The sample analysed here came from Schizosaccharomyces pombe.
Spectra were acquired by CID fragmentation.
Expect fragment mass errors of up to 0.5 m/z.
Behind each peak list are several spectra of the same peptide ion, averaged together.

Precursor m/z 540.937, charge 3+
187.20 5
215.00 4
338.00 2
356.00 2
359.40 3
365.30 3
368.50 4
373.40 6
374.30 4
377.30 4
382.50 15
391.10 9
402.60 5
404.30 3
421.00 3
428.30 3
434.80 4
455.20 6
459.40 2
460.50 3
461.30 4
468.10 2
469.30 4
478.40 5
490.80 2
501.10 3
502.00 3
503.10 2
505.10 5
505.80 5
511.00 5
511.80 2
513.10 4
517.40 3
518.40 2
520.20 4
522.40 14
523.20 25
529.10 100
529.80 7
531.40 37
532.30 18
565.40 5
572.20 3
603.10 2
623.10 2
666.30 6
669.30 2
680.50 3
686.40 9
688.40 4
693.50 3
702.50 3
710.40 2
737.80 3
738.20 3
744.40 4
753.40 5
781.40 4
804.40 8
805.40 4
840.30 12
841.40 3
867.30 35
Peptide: NIHSGNSASSTSIFAK (secure)
Chemical formula: C68H109N21O25; Backbone bonds with an ion: 5 of 15; Species: Schizosaccharomyces pombe
Fragment ions:
187.20 5 ?
215.00 4 ?
338.00 2 ?
356.00 2 ?
359.40 3 ?
365.30 3 ?
368.50 4 ?
373.40 6 ?
374.30 4 ?
377.30 4 ?
382.50 15 ?
391.10 9 b8++
402.60 5 ?
404.30 3 ?
421.00 3 ?
428.30 3 ?
434.80 4 ?
455.20 6 ?
459.40 2 ?
460.50 3 ?
461.30 4 ?
468.10 2 ?
469.30 4 ?
478.40 5 ?
490.80 2 ?
501.10 3 ?
502.00 3 ?
503.10 2 ?
505.10 5 ?
505.80 5 ?
511.00 5 ?
511.80 2 ?
513.10 4 ?
517.40 3 ?
518.40 2 ?
520.20 4 ?
522.40 14 ?
523.20 25 ?
529.10 100 b11++
529.80 7 ?
531.40 37 ?
532.30 18 ?
565.40 5 y5+
572.20 3 ?
603.10 2 ?
623.10 2 ?
666.30 6 y6+
669.30 2 ?
680.50 3 ?
686.40 9 ?
688.40 4 ?
693.50 3 ?
702.50 3 ?
710.40 2 b7+
737.80 3 ?
738.20 3 ?
744.40 4 ?
753.40 5 y7+
781.40 4 b8+
804.40 8 ?
805.40 4 ?
840.30 12 y8+
841.40 3 y8+ isotope
867.30 35 ?